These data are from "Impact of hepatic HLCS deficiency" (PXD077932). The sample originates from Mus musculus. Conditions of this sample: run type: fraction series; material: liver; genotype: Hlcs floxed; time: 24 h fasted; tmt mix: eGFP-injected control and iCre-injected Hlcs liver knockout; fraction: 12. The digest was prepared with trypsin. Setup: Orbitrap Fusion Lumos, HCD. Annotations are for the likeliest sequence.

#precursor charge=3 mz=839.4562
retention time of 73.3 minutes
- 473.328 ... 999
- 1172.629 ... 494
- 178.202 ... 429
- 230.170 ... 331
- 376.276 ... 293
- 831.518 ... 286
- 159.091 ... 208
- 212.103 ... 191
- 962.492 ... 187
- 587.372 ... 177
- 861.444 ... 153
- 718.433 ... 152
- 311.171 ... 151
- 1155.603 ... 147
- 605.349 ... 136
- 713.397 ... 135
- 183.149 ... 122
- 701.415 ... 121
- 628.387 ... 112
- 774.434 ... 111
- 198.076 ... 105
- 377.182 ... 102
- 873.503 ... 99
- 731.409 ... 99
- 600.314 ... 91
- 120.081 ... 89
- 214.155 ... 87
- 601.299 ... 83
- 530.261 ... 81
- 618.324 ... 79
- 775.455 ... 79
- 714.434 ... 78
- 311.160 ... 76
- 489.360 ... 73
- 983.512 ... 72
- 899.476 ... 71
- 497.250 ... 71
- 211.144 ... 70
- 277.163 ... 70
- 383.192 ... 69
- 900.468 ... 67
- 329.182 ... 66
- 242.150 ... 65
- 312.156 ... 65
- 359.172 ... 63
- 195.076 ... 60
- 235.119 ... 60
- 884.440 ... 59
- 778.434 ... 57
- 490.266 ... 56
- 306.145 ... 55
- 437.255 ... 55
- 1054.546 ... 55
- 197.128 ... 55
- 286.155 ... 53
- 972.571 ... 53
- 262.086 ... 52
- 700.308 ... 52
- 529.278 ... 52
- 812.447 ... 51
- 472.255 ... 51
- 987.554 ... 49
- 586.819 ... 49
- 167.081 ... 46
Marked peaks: y1 (376.276) | y2 (473.328) | y3 (587.372) | y4 (701.415) | y5 (861.444) | y6 (962.492) | y8 (1172.629) | y8++ (586.819) | b2 (242.150) | b3 (329.182) | b6 (618.324) | b7 (731.409) | y8-NH3 (1155.603) | b3-H2O (311.171) | b3-NH3 (312.156) | b4-NH3 (383.192) | b5-H2O (529.278) | b5-NH3 (530.261) | b6-H2O (600.314) | b6-NH3 (601.299) | b7-H2O (713.397) | b8-H2O (899.476) | b8-NH3 (900.468) | a2 (214.155) | int PL-CO (183.149) | int VP (197.128) | int PL (211.144) | int NP (212.103) | int TC[+57.0215] (262.086) | int WV (286.155) | int SAF (306.145) | int SAFA (377.182) | int PLTC[+57.0215]NN (700.308) | F immonium (120.081) | W immonium (159.091) | intact tag (230.170)
Sequence: QLSAFAIWVQTVPLTC[+57.0215]NNPK[+229.1629] 0.99
Mods: carbamidomethylation on C16 and a TMT 6/10/11-plex tag on K20 | Intensity explained: 66% | Bonds covered: 11 of 19 | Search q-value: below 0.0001 | Protein's organism: Mus musculus